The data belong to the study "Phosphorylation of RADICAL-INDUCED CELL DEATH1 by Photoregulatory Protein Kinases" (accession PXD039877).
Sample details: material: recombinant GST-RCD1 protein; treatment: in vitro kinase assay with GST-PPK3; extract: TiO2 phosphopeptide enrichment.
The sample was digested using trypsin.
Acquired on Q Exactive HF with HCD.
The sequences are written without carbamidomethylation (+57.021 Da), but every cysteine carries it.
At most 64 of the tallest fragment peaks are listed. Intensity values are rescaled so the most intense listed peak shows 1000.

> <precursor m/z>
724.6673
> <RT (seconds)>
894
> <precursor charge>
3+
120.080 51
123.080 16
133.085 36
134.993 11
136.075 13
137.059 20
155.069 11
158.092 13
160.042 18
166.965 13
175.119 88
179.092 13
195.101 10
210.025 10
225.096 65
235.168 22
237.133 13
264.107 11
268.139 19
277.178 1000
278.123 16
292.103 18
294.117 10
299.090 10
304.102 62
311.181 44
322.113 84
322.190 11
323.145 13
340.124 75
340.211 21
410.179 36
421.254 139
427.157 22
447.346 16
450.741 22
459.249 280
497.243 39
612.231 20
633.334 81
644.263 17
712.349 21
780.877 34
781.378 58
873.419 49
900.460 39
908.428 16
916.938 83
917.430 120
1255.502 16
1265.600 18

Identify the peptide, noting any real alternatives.
DSHSGQHVEYDQRPDVFR
Estimated confidence: confident
Runners-up: none

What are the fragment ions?
175.119 -> y1 | 322.190 -> y2 | 421.254 -> y3 | 633.334 -> y5 | 459.249 -> y7^2 | 712.349 -> y11^2 | 780.877 -> y12^2 | 873.419 -> y14^2 | 916.938 -> y15^2 | 340.124 -> b3 | 427.157 -> b4 | 612.231 -> b6 | 1255.502 -> b11 | 158.092 -> y1-NH3 | 900.460 -> y7-NH3 | 450.741 -> y7-NH3^2 | 908.428 -> y15-NH3^2 | 322.113 -> b3-H2O | 323.145 -> int(GQH) | 410.179 -> int(HSGQ) | 497.243 -> int(DQRP) | 120.080 -> F immonium | 136.075 -> Y immonium | 781.378 -> y12^2 isotope

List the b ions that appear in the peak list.
b3, b4, b6 and b11.